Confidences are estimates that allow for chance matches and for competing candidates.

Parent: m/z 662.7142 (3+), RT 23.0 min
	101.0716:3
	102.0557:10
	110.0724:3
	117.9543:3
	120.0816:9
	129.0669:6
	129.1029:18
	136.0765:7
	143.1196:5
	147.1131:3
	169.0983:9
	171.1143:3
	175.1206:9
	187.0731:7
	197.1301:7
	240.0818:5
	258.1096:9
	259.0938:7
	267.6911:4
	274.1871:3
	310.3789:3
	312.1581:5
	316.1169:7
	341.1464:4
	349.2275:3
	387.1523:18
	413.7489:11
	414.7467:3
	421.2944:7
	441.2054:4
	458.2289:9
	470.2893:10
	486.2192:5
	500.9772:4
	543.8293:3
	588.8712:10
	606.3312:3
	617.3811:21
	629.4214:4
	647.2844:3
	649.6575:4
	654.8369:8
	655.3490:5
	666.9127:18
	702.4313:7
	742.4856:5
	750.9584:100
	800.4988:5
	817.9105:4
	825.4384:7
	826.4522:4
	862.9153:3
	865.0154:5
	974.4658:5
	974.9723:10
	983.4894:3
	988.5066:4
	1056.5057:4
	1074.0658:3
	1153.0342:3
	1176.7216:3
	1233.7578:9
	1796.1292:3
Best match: AGEEVPAVGPSHILLNKVR
ID confidence: 99%
Other candidates: -
Error: +7.5 ppm | Share of listed intensity explained: 63% | Bonds covered: 12 of 18 | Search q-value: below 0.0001 | Residues the ladder does not order: A1-G2, P10-I13, L15-K17
Peaks accounted for:
m/z 175.1206: y1
m/z 274.1871: y2
m/z 629.4214: y5
m/z 742.4856: y6
m/z 1176.7216: y10
m/z 588.8712: y10(2+)
m/z 1233.7578: y11
m/z 617.3811: y11(2+)
m/z 666.9127: y12(2+)
m/z 702.4313: y13(2+)
m/z 750.9584: y14(2+)
m/z 800.4988: y15(2+)
m/z 865.0154: y16(2+)
m/z 129.0669: b2
m/z 258.1096: b3
m/z 387.1523: b4
m/z 486.2192: b5
m/z 101.0716: a2
m/z 458.2289: a5
m/z 143.1196: int. AV-CO
m/z 169.0983: int. PA
m/z 171.1143: int. AV
m/z 187.0731: int. GE
m/z 197.1301: int. VP
m/z 259.0938: int. EE
m/z 316.1169: int. GEE
m/z 102.0557: imm. E
m/z 110.0724: imm. H

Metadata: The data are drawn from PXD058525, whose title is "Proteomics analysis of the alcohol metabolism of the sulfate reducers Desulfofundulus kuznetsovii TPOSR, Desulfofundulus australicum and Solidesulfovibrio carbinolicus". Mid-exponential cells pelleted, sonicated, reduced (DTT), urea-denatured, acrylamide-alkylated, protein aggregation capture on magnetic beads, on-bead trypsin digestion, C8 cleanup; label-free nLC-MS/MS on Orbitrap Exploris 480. The peptides come from proteins digested with trypsin. MS2 spectra: HCD, acquired on Orbitrap Exploris 480.